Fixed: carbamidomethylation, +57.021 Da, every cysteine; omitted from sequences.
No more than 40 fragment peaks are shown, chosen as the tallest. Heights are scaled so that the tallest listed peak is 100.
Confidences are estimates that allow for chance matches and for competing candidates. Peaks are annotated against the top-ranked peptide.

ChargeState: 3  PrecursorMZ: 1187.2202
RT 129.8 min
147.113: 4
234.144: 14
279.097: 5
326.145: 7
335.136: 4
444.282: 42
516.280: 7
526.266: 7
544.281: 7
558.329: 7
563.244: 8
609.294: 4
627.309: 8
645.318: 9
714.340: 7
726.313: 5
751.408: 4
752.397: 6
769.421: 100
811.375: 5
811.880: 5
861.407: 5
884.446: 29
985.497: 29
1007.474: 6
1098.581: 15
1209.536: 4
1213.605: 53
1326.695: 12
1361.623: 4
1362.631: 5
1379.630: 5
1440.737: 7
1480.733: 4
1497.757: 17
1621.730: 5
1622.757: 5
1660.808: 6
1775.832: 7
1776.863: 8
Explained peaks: {"147.113": "y1+ +K", "234.144": "y2+ +S", "444.282": "y4+ +PL", "558.329": "y5+ +N", "769.421": "y7+ +PN", "884.446": "y8+ +D", "985.497": "y9+ +T", "1098.581": "y10+ +L", "1213.605": "y11+ +D", "1326.695": "y12+ +I", "1440.737": "y13+ +N", "1497.757": "y14+ +G", "1660.808": "y15+ +Y", "1775.832": "y16+ +D", "544.281": "b7+", "645.318": "b8+ +T", "1007.474": "b11+ +SFQ", "1209.536": "b13+ +SD", "1379.630": "b15+ +GL", "1621.730": "b18+ +GNA", "751.408": "y7-H2O+", "752.397": "y7-NH3+", "1480.733": "y14-NH3+", "526.266": "b7-H2O+", "627.309": "b8-H2O+", "714.340": "b9-H2O+", "861.407": "b10-H2O+", "1361.623": "b15-H2O+", "1362.631": "b15-NH3+", "516.280": "a7+", "279.097": "YD internal", "326.145": "PNN internal", "335.136": "YGN internal"}
Plausible peptides:
1) AAGSSGLTSFQSDGLGNAYDYGNIDLTDPNNPLSK, probability 99%
Elemental formula: C152H231N41O58
Calculated mass: 3558.6387 Da
Precursor error: +0.0 ppm
Bond coverage: 20 of 34
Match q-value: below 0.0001
Organism: Bdellovibrio bacteriovorus

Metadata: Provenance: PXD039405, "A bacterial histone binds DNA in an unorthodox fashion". The sample: organism: Bdellovibrio bacteriovorus; material: cells; extract: whole cell extract; method: Q Exactive, HCD, 120 min gradient. Cleaved with trypsin. Fragmentation by HCD.